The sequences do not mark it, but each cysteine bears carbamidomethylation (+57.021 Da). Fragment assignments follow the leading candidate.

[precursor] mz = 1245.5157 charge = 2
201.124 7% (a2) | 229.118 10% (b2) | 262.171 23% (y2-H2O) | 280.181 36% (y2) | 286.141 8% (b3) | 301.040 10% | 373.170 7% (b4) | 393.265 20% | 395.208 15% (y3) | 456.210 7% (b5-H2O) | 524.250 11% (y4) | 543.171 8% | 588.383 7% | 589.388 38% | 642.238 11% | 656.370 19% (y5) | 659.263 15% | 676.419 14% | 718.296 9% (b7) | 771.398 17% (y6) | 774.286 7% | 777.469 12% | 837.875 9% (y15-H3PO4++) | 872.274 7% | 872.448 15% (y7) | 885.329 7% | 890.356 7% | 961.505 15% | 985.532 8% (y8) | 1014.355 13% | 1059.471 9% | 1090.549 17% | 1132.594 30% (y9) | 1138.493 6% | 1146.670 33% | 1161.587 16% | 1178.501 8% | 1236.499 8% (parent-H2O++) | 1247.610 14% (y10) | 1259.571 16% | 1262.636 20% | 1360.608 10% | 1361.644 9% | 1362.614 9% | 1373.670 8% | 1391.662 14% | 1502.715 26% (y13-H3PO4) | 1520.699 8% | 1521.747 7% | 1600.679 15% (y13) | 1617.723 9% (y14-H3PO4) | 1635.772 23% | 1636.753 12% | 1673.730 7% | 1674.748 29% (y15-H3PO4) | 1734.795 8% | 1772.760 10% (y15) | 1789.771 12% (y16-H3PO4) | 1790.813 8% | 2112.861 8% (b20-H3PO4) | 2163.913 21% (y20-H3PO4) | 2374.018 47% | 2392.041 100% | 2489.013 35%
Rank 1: DLGSTEDGDGT[Phospho]DDFLTDK[Label:2H(4)]EDEK[Label:2H(4)]
Probability: 0.99
Runners-up: n/a
Modifications: phosphorylation on T11, a SILAC label on K18 and a SILAC label on K22
Formula: C97H141[2H]8N24O50P
Theoretical neutral mass: 2489.0094 Da
Share of listed intensity explained: 38%
Bonds covered: 14 of 21
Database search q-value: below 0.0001
From protein: Surfeit locus protein 2 (SURF2, Q15527)
Measured neutral mass: 2489.017 Da
Residues the ladder does not order: D1-L2, T5-D7, G8-D9, G10-D12, E21-K22

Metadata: Organism of origin: Homo sapiens. The study asks why CD22BBz CAR T-cells respond poorly to antigen-low leukemia, using SILAC phosphoproteomics. CD22BBz CAR Jurkat cells were co-incubated for 15 minutes with NALM6 cells expressing wild-type or low CD22. Heavy and light CAR-Jurkat cells were mixed per replicate, with label-flip in two of four replicates. Proteolysis was carried out with trypsin. Measurements were performed with Q Exactive HF-X as the instrument. Note that fragments of known charge are reported as if singly charged.